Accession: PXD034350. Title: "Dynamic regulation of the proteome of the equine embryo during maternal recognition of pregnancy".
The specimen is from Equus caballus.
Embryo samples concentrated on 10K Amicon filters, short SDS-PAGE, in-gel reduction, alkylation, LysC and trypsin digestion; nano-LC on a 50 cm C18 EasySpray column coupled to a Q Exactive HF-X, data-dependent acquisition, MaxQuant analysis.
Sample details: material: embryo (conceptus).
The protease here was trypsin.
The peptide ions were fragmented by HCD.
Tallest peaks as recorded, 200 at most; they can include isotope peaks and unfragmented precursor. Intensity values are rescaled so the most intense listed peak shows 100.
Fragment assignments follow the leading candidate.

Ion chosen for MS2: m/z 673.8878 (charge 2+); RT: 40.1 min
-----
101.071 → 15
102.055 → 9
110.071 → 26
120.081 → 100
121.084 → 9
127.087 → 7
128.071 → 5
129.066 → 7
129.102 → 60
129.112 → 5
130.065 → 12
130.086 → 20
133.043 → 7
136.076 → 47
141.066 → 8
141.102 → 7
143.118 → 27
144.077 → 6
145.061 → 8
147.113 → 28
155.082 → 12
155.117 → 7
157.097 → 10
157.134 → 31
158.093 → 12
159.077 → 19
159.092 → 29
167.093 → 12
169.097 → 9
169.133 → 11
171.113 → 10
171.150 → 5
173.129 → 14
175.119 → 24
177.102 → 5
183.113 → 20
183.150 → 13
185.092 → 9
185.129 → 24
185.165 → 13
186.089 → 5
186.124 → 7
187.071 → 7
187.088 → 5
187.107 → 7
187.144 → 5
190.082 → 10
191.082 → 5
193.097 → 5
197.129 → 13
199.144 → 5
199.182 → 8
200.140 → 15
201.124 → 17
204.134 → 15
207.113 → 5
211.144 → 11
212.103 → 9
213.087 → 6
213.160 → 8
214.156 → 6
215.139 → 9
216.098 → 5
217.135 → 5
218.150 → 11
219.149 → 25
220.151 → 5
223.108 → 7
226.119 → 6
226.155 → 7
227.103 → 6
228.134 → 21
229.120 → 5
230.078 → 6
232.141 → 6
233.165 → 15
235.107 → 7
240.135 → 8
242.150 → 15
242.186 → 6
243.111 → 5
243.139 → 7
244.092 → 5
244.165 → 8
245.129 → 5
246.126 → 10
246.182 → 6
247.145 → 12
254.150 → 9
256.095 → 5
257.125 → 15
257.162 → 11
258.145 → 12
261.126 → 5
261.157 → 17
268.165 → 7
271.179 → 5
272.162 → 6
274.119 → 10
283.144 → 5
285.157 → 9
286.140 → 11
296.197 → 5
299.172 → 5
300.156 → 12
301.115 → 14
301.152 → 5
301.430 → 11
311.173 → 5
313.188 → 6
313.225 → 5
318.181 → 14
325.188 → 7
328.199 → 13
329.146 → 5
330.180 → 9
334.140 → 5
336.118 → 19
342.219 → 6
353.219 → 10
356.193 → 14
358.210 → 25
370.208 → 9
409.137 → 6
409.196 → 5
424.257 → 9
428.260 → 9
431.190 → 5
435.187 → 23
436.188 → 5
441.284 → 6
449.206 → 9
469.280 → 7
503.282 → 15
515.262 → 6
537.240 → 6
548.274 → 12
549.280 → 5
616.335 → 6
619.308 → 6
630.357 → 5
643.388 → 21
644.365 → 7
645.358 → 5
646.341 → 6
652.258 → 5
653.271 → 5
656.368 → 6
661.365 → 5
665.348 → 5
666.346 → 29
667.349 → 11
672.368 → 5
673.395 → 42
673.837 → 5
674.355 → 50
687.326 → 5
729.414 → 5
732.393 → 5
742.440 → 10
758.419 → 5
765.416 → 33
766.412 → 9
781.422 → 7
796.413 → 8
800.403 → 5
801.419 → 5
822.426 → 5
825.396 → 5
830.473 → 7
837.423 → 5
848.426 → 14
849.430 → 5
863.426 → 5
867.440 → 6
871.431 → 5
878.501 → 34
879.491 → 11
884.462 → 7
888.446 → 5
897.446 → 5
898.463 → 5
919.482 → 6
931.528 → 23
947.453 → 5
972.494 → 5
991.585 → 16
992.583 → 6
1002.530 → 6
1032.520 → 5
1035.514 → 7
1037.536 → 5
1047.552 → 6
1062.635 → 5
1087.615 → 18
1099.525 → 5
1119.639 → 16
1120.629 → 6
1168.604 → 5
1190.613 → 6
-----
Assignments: y1 +K 147.113, y2 +A 218.150, y4 +D(cam)I 503.282, y5 +Y 666.346, y6 +V 765.416, y7 +L 878.501, y8 +L 991.585, y10 +GA 1119.639, b2 +GA 129.066, b3 +V 228.134, b4 +G 285.157, b5 +A 356.193, b6 +L 469.280, y1-H2O 129.102, y1-NH3 130.086, y2-NH3 201.124, y3-H2O 313.225, a2 101.071, a3 200.140, a4 257.162, a5 328.199, a6 441.284, int(GAL) 242.150, int(AVGA) 299.172, int(VYD(cam)) 435.187, int(YD(cam)I) 449.206, int(LVYD(cam)) 548.274, imm(Y) 136.076, int(VYD(cam)) iso1 436.188, int(LVYD(cam)) iso1 549.280, y5 iso1 667.349, y8 iso1 992.583
Plausible peptides: {"GAVGALLVYD(cam)IAK": "75%", "something unlisted": "25%"}
Precursor neutral mass: 1345.761 Da